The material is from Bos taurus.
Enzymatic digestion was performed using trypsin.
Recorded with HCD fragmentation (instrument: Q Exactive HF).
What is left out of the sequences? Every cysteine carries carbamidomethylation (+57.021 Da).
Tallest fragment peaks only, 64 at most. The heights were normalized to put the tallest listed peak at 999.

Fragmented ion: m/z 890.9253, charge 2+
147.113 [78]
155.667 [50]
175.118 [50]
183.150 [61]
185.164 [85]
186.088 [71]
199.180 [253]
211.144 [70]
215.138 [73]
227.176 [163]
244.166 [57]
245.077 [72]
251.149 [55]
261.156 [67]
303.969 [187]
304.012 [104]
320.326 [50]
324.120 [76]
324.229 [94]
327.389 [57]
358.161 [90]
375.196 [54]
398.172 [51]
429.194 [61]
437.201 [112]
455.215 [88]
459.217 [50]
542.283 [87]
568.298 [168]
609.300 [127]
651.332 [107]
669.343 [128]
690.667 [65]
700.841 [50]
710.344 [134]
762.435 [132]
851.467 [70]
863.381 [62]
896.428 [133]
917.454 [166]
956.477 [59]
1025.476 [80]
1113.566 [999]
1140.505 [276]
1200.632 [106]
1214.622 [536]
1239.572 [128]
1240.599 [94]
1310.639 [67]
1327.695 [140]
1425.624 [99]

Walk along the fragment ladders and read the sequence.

Charge 2+ and m/z 890.9253 put the neutral mass of the precursor at 1779.836 Da.

y series, C-terminal residue first, counted from water plus a proton (19.018):
y1 147.113: +128.095 = K
y2 261.156: +114.043 = N
y3 375.196: +114.040 = N
y5 609.300: +234.104 = a gap, perhaps A + Y, or F + S, or H + P
y6 710.344: +101.044 = T
y7 896.428: +186.084 = W
y8 1025.476: +129.048 = E
y9 1140.505: +115.029 = D
y10 1239.572: +99.067 = V
y12 1425.624: +186.052 = a gap, perhaps A + D, or E + G
Spacing between the final y ion and MH+: 355.22 = an unassigned stretch

b series, reading in from the N-terminus, initial value a proton (1.007):
b2 227.176: +226.169 = a mass that would fit L/I + L/I
b(n) 542.283: +315.107 = a gap, perhaps E + W

Given the precursor mass, the b ion at 227.176 and the y ion at 1425.624 break bonds that are 129.05 apart: E

Reading, N- to C-terminus: [226.169]E[186.052]VDEWT[234.104]NNK (unresolved stretches are given as masses).

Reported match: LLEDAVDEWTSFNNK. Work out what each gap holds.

226.169 = LL (calculated 226.168)
186.052 = DA (calculated 186.064)
234.104 = SF (calculated 234.100)
The whole peptide comes to 1779.832 Da, against 1779.836 measured.

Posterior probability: 0.99
What each peak is: 147.113 (y1), 261.156 (y2), 375.196 (y3), 609.300 (y5), 710.344 (y6), 896.428 (y7), 1025.476 (y8), 1140.505 (y9), 1239.572 (y10), 1425.624 (y12), 227.176 (b2), 542.283 (b5), 199.180 (a2), 358.161 (int(LED))
Looks chimeric with: EDPLLTPVPASENPFR [z=2] - 175.118 (y1), 245.077 (b2), 455.215 (b4), 568.298 (b5), 669.343 (b6), 917.454 (y8), 1113.566 (y10), 1214.622 (y11), 1327.695 (y12)